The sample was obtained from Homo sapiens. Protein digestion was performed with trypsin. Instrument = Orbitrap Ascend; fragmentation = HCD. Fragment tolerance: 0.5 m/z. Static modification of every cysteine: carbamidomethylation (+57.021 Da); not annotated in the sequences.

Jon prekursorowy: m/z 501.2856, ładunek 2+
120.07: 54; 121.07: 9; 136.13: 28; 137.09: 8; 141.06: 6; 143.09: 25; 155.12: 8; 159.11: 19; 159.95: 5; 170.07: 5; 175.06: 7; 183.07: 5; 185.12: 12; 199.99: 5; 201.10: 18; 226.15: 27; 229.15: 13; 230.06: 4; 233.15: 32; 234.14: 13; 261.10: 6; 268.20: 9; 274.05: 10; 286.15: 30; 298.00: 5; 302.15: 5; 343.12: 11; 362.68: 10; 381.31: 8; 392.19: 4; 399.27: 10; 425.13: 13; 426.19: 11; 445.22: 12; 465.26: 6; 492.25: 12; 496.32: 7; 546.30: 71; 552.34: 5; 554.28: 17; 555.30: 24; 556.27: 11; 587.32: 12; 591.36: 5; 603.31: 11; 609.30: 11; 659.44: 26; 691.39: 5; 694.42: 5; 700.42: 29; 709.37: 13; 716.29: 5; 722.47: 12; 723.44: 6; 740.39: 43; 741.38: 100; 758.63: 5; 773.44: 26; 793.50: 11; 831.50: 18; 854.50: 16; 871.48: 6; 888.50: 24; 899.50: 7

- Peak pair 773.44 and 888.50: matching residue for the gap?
  The gap is 115.06, which matches aspartate (D), residue mass 115.03.

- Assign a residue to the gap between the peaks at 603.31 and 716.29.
  Observed difference: 112.98. Matching residue: leucine or isoleucine (L/I). Residue mass: 113.08.

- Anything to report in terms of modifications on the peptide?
  Yes, the following: a heavy SILAC label on R8.

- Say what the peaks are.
  120.07 -> Imm-F, 185.12 -> y1, 201.10 -> a2, 229.15 -> b2, 268.20 -> y2-H2O, 286.15 -> y2, 343.12 -> b3, 399.27 -> y3, 492.25 -> prec-H2O++, 546.30 -> y4, 603.31 -> b5, 659.44 -> y5, 716.29 -> b6, 773.44 -> y6, 871.48 -> y7-NH3, 888.50 -> y7

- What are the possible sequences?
  * LDNIFLTR[Label:13C(6)15N(4)] [secure]

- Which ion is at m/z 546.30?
  The ion y4 gives the peak at m/z 546.30; it corresponds to the last 4 residues (FLTR), charge 1+.

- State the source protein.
  Zinc phosphodiesterase ELAC protein 2 (ELAC2, Q9BQ52), residues 105 to 112.